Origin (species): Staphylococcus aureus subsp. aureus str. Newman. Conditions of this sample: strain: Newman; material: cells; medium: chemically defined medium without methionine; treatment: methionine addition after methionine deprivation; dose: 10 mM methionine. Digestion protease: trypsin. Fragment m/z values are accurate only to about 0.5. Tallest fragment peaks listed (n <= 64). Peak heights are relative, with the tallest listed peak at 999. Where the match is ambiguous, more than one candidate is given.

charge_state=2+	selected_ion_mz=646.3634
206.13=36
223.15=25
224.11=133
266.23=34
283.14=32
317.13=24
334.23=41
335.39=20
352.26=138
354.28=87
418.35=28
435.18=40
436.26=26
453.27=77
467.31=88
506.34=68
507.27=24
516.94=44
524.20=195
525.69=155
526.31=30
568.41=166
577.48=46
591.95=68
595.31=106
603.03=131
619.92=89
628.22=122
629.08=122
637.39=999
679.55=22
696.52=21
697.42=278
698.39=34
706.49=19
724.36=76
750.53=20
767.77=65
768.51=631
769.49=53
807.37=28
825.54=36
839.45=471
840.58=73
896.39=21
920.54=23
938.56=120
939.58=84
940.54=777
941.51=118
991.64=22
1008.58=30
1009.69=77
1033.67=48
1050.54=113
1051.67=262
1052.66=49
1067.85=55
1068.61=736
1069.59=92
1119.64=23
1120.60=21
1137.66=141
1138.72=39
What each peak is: 283.14: y2 +QK[Label:13C(6)15N(2)], 354.28: y3 +A, 467.31: y4 +L, 568.41: y5 +T, 697.42: y6 +E, 768.51: y7 +A, 839.45: y8 +A, 940.54: y9 +T, 1068.61: y10 +Q, 603.03: y11^2+ +K[Label:13C(6)15N(2)], 224.11: b2 +SK[Label:13C(6)15N(2)], 352.26: b3 +Q, 453.27: b4 +T, 524.20: b5 +A, 595.31: b6 +A, 724.36: b7 +E, 825.54: b8 +T, 938.56: b9 +L, 1009.69: b10 +A, 1137.66: b11 +Q, 266.23: y2-NH3, 750.53: y7-H2O, 1050.54: y10-H2O, 1051.67: y10-NH3, 206.13: b2-H2O, 334.23: b3-H2O, 435.18: b4-H2O, 506.34: b5-H2O, 577.48: b6-H2O, 706.49: b7-H2O, 807.37: b8-H2O, 920.54: b9-H2O, 991.64: b10-H2O, 1119.64: b11-H2O, 637.39: parent-H2O^2+, 698.39: y6 13C, 769.49: y7 13C, 840.58: y8 13C, 939.58: b9 13C, 941.51: y9 13C, 1052.66: y10-NH3 13C, 1069.59: y10 13C, 1138.72: b11 13C
Best candidate: SK[Label:13C(6)15N(2)]QTAAETLAQK[Label:13C(6)15N(2)], probability 0.99
Intensity explained: 87%; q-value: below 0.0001; Species: Staphylococcus aureus; Measured neutral mass: 1290.712 Da